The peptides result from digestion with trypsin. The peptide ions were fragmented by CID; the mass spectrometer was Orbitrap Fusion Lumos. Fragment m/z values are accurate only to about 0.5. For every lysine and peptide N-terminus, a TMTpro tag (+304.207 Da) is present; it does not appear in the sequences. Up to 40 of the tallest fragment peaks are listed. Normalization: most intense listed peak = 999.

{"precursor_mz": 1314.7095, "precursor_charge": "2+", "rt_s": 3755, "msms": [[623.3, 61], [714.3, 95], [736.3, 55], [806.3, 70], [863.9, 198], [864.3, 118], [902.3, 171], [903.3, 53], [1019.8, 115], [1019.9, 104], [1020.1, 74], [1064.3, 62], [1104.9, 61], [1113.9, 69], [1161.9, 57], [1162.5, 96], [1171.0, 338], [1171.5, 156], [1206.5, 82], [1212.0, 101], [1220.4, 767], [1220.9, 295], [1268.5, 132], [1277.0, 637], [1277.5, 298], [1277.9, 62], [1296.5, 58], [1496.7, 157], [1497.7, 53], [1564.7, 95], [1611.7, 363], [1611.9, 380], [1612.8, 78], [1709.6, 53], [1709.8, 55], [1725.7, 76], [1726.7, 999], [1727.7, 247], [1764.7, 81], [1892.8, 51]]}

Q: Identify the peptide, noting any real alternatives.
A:
1. NGFIQSLKDDPSQSTNVLG | very strong, 99%

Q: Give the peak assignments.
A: 623.3 (b3); 736.3 (b4); 806.3 (b9++); 863.9 (b10++); 864.3 (b5); 902.3 (y9); 903.3 (y9 M+1); 1019.8 (b13++); 1064.3 (b7); 1113.9 (b15++); 1161.9 (b16-H2O++); 1171.0 (b16++); 1220.4 (b17++); 1277.0 (b18++); 1496.7 (b8); 1497.7 (b8 M+1); 1564.7 (y12); 1611.9 (b9); 1612.8 (b9 M+1); 1709.8 (b10-NH3); 1726.7 (b10); 1727.7 (b10 M+1); 1764.7 (y14)